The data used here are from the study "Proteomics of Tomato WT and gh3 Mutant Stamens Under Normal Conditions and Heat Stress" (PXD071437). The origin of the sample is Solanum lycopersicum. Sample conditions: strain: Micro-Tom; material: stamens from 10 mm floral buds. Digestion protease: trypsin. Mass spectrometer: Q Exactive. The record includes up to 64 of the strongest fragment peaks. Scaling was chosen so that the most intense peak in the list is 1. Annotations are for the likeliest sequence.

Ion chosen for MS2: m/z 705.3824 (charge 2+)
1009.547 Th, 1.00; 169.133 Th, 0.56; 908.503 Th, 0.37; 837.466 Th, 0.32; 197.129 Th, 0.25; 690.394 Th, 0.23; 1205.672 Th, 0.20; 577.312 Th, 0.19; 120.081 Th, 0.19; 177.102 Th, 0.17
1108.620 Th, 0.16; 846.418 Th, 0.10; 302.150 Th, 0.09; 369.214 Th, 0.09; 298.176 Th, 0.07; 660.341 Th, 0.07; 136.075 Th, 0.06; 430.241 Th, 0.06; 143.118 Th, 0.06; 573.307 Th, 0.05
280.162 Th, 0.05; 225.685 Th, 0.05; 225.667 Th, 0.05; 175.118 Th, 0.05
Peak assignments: 175.118 -> y1 +R | 430.241 -> y4 +ASP | 577.312 -> y5 +F | 690.394 -> y6 +L | 837.466 -> y7 +F | 908.503 -> y8 +A | 1009.547 -> y9 +T | 1108.620 -> y10 +V | 1205.672 -> y11 +P | 302.150 -> b3 +GFP | 573.307 -> b6 +VTA | 177.102 -> a2 | 169.133 -> int. PV-CO | 197.129 -> int. PV | 298.176 -> int. PVT | 369.214 -> int. PVTA | 120.081 -> Imm-F
Proposed peptide: GFPVTAFLFASPR, probability 99%
Modified residues: none
Calculated mass: 1408.7503 Da
Mass error: -0.1 ppm
Intensity explained: 90%
Backbone bonds with an ion: 9 of 12
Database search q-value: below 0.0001